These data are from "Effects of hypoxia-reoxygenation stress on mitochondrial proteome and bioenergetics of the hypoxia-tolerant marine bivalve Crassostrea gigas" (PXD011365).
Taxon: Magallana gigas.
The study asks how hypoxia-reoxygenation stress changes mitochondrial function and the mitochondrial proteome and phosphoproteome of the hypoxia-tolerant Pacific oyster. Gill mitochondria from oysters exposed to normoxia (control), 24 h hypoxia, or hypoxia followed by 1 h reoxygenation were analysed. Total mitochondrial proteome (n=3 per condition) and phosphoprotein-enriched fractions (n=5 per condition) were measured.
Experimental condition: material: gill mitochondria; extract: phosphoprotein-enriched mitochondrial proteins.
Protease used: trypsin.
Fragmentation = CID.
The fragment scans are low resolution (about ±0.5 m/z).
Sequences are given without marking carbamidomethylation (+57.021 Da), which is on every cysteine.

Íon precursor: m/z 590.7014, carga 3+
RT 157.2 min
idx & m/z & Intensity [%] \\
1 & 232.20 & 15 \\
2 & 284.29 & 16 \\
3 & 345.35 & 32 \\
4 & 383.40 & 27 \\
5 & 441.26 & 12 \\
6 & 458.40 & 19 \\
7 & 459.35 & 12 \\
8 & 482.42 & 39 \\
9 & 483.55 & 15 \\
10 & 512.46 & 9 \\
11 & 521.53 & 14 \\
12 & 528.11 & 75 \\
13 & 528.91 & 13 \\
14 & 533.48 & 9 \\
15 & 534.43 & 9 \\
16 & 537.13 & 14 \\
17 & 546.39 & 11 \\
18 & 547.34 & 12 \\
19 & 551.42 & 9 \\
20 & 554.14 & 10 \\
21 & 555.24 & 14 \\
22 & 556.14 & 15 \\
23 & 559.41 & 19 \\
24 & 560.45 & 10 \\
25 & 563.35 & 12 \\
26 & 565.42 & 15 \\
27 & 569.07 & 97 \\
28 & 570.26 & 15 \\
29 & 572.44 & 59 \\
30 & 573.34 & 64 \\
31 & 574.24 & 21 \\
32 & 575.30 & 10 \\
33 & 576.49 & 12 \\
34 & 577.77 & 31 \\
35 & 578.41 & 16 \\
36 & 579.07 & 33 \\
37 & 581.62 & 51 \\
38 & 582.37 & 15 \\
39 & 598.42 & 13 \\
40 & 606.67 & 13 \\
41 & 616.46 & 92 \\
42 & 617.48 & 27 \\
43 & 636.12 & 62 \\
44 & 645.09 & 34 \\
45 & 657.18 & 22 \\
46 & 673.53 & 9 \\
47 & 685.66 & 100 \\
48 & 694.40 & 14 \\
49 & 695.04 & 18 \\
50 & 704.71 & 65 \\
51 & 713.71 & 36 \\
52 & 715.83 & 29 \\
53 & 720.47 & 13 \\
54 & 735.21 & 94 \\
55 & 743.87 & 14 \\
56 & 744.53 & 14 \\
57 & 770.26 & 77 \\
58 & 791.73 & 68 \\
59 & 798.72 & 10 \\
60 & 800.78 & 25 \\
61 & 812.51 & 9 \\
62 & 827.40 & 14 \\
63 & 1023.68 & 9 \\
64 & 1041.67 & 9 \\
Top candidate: VAIVVTPFLTLGTILGR
Confidence: high
Molecular formula: C84H144N20O21; Calculated monoisotopic mass: 1769.0815 Da; Error: +0.5 ppm; Bond coverage: 11 of 16; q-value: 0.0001; Source protein: Essential MCU regulator, mitochondrial (A0A8W8KPV1); Position in protein: 57-73; Protein's organism: Magallana gigas; Precursor neutral mass: 1769.082 Da
Peak identities: 232.20 -> y2; 284.29 -> b3; 345.35 -> y3; 383.40 -> b4; 458.40 -> y4; 482.42 -> b5; 483.55 -> b5 M+1; 512.46 -> b10-18^2+; 521.53 -> b10^2+; 559.41 -> y5; 565.42 -> b6-18; 569.07 -> b11-18^2+; 577.77 -> b11^2+; 598.42 -> y6-18; 606.67 -> b12^2+; 616.46 -> y6; 617.48 -> y6 M+1; 645.09 -> y12^2+; 657.18 -> b13^2+; 694.40 -> y13^2+; 704.71 -> b14-18^2+; 713.71 -> b14^2+; 770.26 -> b15^2+; 798.72 -> b16^2+; 800.78 -> y15^2+; 1023.68 -> b10-18; 1041.67 -> b10